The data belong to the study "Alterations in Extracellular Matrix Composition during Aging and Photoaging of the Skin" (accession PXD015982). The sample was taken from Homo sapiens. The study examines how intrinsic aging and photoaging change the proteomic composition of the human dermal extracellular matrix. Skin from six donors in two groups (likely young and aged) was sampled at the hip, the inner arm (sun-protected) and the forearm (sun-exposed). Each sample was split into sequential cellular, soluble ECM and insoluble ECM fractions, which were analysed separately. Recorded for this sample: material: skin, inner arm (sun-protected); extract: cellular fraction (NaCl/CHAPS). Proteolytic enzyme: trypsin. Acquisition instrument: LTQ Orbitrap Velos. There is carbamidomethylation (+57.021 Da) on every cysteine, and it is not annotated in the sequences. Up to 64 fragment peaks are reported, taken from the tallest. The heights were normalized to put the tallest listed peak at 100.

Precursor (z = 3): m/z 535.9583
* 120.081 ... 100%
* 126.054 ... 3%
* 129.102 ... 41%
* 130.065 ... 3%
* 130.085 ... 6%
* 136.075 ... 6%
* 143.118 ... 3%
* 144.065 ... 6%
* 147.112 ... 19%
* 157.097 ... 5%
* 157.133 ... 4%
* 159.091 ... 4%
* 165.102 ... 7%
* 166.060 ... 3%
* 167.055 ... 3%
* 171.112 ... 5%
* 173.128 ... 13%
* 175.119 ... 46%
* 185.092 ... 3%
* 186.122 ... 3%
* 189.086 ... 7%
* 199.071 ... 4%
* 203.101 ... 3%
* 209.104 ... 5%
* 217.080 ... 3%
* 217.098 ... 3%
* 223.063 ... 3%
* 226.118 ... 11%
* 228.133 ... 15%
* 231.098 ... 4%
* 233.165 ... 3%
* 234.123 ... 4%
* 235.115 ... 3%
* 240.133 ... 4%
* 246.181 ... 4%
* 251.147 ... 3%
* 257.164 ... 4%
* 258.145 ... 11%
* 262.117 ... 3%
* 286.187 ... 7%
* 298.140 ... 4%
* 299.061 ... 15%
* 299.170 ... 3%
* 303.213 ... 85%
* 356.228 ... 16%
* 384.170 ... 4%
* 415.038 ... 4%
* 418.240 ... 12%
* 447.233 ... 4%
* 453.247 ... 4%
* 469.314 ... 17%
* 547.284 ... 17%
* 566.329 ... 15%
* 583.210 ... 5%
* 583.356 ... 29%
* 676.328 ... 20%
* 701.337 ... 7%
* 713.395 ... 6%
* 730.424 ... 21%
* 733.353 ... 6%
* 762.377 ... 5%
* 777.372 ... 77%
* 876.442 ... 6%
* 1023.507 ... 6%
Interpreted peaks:
m/z 175.119: y1 +R
m/z 303.213: y2 +K
m/z 418.240: y3 +D
m/z 547.284: y4 +E
m/z 676.328: y5 +E
m/z 777.372: y6 +T
m/z 876.442: y7 +V
m/z 1023.507: y8 +F
m/z 186.122: b2 +KG
m/z 356.228: b4 +VA
m/z 469.314: b5 +I
m/z 583.356: b6 +N
m/z 730.424: b7 +F
m/z 286.187: y2-NH3
m/z 566.329: b6-NH3
m/z 713.395: b7-NH3
m/z 129.102: int(GV-CO)
m/z 143.118: int(VA-CO)
m/z 157.097: int(GV)
m/z 171.112: int(VA)
m/z 203.101: int(TE-CO)
m/z 228.133: int(IN)
m/z 231.098: int(TE)
m/z 234.123: int(NF-CO)
m/z 262.117: int(NF)
m/z 299.170: int(AIN)
m/z 120.081: imm F
Proposed peptide: KGVAINFVTEEDKR
Certainty: 99%
Monoisotopic mass: 1604.8522 Da; Mass error: +0.5 ppm; Bond coverage: 11 of 13; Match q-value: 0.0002; From protein: Eukaryotic initiation factor 4A-II (EIF4A2, Q14240); Location: 370-383; Species: Homo sapiens; Precursor neutral mass: 1604.853 Da; Order not fixed by the main ion series: K1-G2, V3-A4